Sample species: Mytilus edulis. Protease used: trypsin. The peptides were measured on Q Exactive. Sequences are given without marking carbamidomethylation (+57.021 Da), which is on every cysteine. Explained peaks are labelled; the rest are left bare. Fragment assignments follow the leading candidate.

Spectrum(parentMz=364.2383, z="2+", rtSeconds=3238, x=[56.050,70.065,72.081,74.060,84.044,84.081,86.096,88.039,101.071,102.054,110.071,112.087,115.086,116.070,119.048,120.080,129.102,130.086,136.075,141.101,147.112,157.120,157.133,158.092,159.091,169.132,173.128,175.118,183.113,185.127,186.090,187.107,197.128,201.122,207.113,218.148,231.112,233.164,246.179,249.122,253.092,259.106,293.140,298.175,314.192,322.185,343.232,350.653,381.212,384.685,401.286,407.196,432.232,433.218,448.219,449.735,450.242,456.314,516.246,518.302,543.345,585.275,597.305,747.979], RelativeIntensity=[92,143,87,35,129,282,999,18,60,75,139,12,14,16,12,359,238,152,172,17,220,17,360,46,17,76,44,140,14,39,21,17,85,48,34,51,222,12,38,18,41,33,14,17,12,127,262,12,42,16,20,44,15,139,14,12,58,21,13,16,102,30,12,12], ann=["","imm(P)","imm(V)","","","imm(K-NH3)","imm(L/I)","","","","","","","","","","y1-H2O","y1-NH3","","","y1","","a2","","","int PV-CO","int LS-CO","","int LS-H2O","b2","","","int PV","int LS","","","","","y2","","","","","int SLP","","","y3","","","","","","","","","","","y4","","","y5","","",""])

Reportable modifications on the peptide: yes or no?
No, none.

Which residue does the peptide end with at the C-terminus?
K = lysine.

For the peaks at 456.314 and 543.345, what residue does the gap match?
Spacing 87.031 -> serine (S), residue mass 87.032.

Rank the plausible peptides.
ALSLPVK
How sure: firm